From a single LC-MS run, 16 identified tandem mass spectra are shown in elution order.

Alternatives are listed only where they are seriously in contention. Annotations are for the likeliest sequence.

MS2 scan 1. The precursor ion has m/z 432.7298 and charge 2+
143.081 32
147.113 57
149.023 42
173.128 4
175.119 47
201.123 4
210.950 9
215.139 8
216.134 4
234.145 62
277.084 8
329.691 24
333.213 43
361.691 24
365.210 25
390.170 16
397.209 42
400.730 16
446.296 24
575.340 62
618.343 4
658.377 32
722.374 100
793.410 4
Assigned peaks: 147.11 y1, 234.15 y2, 333.21 y3, 446.30 y4, 575.34 y5, 722.37 y6, 361.69 y6^2+, 793.41 y7, 397.21 y7^2+, 143.08 b2, 216.13 y2-18, 215.14 y4-17^2+, 658.38 y6-64, 329.69 y6-64^2+, 365.21 y7-64^2+, 400.73 p-64^2+, 277.08 int(M(+15.99)E), 390.17 int(M(+15.99)EI)
Potential peptides:
* AAM(+15.99)EIVSK | 99%
Measured neutral mass: 863.445 Da
Residues the ladder does not order: none

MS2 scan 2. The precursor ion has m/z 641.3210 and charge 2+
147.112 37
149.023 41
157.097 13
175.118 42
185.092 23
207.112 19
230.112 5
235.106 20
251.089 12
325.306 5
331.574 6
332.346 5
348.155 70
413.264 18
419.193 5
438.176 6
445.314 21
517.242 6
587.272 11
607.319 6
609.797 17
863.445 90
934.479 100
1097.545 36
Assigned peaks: 147.11 y1, 445.31 y4, 863.45 y8, 934.48 y9, 1097.55 y10, 185.09 b2, 348.16 b3, 419.19 b4, 157.10 a2, 207.11 int(YA-28), 235.11 int(YA)
Potential peptides:
* SPYADSTDLGKK | 90%
Measured neutral mass: 1280.627 Da
Residues the ladder does not order: S1-P2, D5-D8, L9-K11

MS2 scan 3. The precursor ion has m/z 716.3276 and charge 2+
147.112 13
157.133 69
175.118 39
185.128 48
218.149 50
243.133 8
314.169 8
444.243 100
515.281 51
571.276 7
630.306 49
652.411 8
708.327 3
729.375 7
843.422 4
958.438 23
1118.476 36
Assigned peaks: 147.11 y1, 218.15 y2, 444.24 y4, 515.28 y5, 630.31 y6, 729.38 y7, 843.42 y8, 958.44 y9, 1118.48 y10, 185.13 b2, 314.17 b3, 157.13 a2, 243.13 int(LE)
Potential peptides:
* ALEC(+57.02)DNVDAPEAK | 99%
Measured neutral mass: 1430.641 Da
Residues the ladder does not order: A1-L2, P10-E11

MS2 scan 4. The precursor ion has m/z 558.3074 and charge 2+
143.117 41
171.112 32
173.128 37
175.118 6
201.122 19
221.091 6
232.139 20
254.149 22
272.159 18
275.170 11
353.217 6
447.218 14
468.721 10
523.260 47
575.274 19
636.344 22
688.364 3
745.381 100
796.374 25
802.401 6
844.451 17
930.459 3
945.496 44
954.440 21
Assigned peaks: 275.17 y3, 447.22 y5, 575.27 y6, 688.36 y7, 745.38 y8, 844.45 y9, 945.50 y10, 171.11 b2, 272.16 b3, 254.15 b3-18, 353.22 b4-18, 143.12 a2, 173.13 int(VT-28), 201.12 int(VT)
Potential peptides:
* AVTVGIQGDAGK | 99%
Measured neutral mass: 1114.600 Da
Residues the ladder does not order: A1-V2, G8-D9, A10-K12
Another precursor seems to contribute: YGTC(+57.02)IYQGR, 2+, precursor 559.26. Ions: 175.12 y1, 221.09 b2, 232.14 y2, 523.26 y4, 636.34 y5, 796.37 y6, 954.44 y8

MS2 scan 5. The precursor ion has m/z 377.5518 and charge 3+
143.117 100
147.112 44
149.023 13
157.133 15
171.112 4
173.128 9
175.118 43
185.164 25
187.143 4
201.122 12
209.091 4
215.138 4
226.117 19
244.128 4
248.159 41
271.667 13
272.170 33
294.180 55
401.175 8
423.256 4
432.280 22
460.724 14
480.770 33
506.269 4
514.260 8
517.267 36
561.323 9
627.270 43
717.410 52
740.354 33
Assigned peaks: 147.11 y1, 248.16 y2, 432.28 y4, 561.32 y5, 717.41 y7, 423.26 y8^2+, 480.77 y9^2+, 171.11 b2, 143.12 a2, 187.14 int(IT-28), 215.14 int(IT), 244.13 int(DK)
Potential peptides:
* GIDKGVEAITK | 99%
Measured neutral mass: 1129.634 Da
Residues the ladder does not order: G1-I2, G5-V6, A8-I9

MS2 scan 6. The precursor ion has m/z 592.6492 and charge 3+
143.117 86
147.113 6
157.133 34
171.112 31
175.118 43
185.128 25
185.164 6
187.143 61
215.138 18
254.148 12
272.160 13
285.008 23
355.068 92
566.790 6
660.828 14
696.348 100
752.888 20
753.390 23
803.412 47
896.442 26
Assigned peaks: 175.12 y1, 896.44 y7, 566.79 y9^2+, 660.83 y11^2+, 696.35 y12^2+, 752.89 y13^2+, 803.41 y14^2+, 171.11 b2, 272.16 b3, 254.15 b3-18, 143.12 a2, 157.13 int(IA-28), 185.13 int(IA), 187.14 int(IT-28), 215.14 int(IT), 753.39 y13^2+ M+1
Potential peptides:
* GITIATSHVEYETAKR | 90%
Measured neutral mass: 1774.926 Da
Residues the ladder does not order: G1-I2, T6-S7, H8-V9, E10-K15

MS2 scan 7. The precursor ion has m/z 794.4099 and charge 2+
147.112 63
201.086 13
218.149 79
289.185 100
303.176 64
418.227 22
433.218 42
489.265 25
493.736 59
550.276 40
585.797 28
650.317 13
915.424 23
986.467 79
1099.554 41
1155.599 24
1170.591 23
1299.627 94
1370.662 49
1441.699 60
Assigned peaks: 147.11 y1, 218.15 y2, 289.19 y3, 418.23 y4, 489.27 y5, 1155.60 y13, 433.22 b3, 915.42 b9, 986.47 b10, 493.74 b10^2+, 1099.55 b11, 550.28 b11^2+, 1170.59 b12, 585.80 b12^2+, 1299.63 b13, 650.32 b13^2+, 1370.66 b14, 1441.70 b15, 201.09 int(AE)
Potential peptides:
* FERPAGGAEAIAEAAK | 99%
Measured neutral mass: 1586.805 Da
Residues the ladder does not order: F1-R3, P4-E9

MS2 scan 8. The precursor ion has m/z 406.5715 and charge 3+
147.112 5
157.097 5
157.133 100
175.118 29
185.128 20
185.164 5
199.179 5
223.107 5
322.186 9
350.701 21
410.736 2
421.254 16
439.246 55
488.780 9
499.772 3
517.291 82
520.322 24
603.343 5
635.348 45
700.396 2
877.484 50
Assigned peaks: 175.12 y1, 322.19 y2, 421.25 y3, 520.32 y4, 635.35 y5, 410.74 y7^2+, 877.48 y8, 439.25 y8^2+, 488.78 y9^2+, 517.29 y10^2+, 185.13 b2, 157.13 a2, 157.10 int(GV)
Potential peptides:
* AIGVGGKDVVFR | 99%
Measured neutral mass: 1216.693 Da
Residues the ladder does not order: A1-I2, G6-K7

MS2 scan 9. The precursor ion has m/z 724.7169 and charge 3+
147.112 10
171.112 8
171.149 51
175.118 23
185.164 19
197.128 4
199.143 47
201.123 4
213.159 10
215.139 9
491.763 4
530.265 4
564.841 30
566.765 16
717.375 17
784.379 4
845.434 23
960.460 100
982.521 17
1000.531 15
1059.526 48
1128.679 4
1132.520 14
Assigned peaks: 147.11 y1, 717.38 y7, 845.43 y9, 960.46 y10, 1059.53 y11, 530.27 y11^2+, 199.14 b2, 1000.53 b9, 982.52 b9-18, 491.76 b9-18^2+, 171.15 a2, 185.16 int(VI-28), 197.13 int(TI-18), 213.16 int(VI), 215.14 int(TI)
Potential peptides:
* VVIDKENTTIVDGAGEAEAIK | 90%
Measured neutral mass: 2171.129 Da
Residues the ladder does not order: I3-T9, G13-A14, G15-I20

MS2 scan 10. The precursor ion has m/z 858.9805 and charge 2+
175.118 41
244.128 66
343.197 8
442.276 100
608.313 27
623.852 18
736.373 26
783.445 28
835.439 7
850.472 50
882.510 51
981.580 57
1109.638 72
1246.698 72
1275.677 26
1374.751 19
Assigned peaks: 175.12 y1, 442.28 y4, 783.45 y7, 882.51 y8, 981.58 y9, 1109.64 y10, 1246.70 y11, 623.85 y11^2+, 1374.75 y12, 244.13 b3, 343.20 b4, 608.31 b6, 736.37 b7, 835.44 b8, 1275.68 b12
Potential peptides:
* SGVVQHQVVNNLPLGR | 99%
Measured neutral mass: 1715.946 Da
Residues the ladder does not order: S1-V3, N10-L12, P13-G15

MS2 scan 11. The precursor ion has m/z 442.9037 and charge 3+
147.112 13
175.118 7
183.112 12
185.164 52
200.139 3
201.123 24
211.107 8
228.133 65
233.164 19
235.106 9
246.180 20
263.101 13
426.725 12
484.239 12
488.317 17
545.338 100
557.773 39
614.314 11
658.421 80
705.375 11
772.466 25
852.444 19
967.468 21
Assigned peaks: 147.11 y1, 246.18 y2, 705.38 y6, 852.44 y7, 426.73 y7^2+, 967.47 y8, 484.24 y8^2+, 557.77 y9^2+, 614.31 y10^2+, 185.16 a2
Potential peptides:
* VLFDFDKSEVK | 99%
Measured neutral mass: 1325.689 Da
Residues the ladder does not order: D6-E9

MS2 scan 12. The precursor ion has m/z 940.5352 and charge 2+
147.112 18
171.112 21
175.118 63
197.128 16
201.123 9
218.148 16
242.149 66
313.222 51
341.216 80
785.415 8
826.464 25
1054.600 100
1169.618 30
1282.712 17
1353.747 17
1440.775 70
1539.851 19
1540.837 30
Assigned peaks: 147.11 y1, 218.15 y2, 785.42 y8, 1054.60 y10, 1169.62 y11, 1282.71 y12, 1353.75 y13, 1440.78 y14, 1539.85 y15, 171.11 b2, 242.15 b3, 341.22 b4, 826.46 b9, 201.12 y2-17, 313.22 a4
Potential peptides:
* LGAVVSAIDIRPAAAEQAK | 99%
Measured neutral mass: 1879.056 Da
Residues the ladder does not order: L1-G2, I10-R11, P12-Q17

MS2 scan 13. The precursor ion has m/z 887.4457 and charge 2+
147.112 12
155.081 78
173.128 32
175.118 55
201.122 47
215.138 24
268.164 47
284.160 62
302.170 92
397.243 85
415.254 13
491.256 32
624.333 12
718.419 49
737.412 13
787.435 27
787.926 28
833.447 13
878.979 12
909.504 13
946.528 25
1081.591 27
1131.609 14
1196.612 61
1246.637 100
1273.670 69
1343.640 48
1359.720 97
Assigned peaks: 147.11 y1, 624.33 y5, 737.41 y6, 909.50 y8, 1081.59 y10, 1196.61 y11, 1343.64 y12, 155.08 b2, 268.16 b3
Potential peptides:
* GPIYM(+15.99)DTATALQTTFK | 90%
Measured neutral mass: 1772.877 Da
Residues the ladder does not order: G1-P2, T7-A8, T9-A10, Q12-F15

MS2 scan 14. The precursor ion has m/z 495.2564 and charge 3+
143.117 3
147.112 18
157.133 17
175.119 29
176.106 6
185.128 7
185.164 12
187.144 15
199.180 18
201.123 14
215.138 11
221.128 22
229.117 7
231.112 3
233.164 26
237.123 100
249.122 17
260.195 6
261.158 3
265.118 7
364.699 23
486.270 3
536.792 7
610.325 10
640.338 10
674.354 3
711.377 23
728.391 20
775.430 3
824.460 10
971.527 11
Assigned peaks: 147.11 y1, 260.20 y2, 640.34 y5, 711.38 y6, 824.46 y7, 971.53 y8, 486.27 y8^2+, 536.79 y9^2+, 610.33 y10^2+, 265.12 b2, 237.12 a2, 157.13 int(LA-28), 185.13 int(LA), 221.13 int(FT-28), 231.11 int(FT-18), 233.16 int(FL-28), 249.12 int(FT), 261.16 int(FL)
Potential peptides:
* TYFTFLAHENLK | 99%
Measured neutral mass: 1482.747 Da
Residues the ladder does not order: T1-Y2, H8-N10

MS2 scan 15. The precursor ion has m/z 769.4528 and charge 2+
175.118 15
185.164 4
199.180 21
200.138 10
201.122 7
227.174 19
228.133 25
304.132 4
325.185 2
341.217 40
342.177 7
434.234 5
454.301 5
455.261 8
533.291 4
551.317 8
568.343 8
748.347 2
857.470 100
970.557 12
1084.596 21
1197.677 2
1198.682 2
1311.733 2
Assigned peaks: 533.29 y5, 857.47 y8, 970.56 y9, 1084.60 y10, 1197.68 y11, 1311.73 y12, 227.17 b2, 341.22 b3, 454.30 b4, 568.34 b5, 551.32 b5-17, 199.18 a2, 200.14 int(LN-28), 228.13 int(LN), 325.19 int(NIP), 342.18 int(NLN), 455.26 int(LNLN), 1198.68 y11 M+1
Potential peptides:
* ILNLNIPVQTDAVK | 90%
Measured neutral mass: 1536.891 Da
Residues the ladder does not order: P7-Q9, T10-K14

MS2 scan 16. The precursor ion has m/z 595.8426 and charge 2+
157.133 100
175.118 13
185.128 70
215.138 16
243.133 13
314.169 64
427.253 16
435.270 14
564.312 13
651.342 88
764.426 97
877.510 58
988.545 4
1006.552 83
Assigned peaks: 175.12 y1, 435.27 y3, 564.31 y4, 651.34 y5, 764.43 y6, 877.51 y7, 1006.55 y8, 185.13 b2, 314.17 b3, 427.25 b4, 988.55 y8-18, 157.13 a2, 215.14 int(IE-28), 243.13 int(IE)
Potential peptides:
* AIEIISEFLR | 99%
Measured neutral mass: 1189.671 Da
Residues the ladder does not order: A1-I2, F8-L9

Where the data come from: Proteins were cut into peptides with trypsin. The instrument was Q Exactive HF.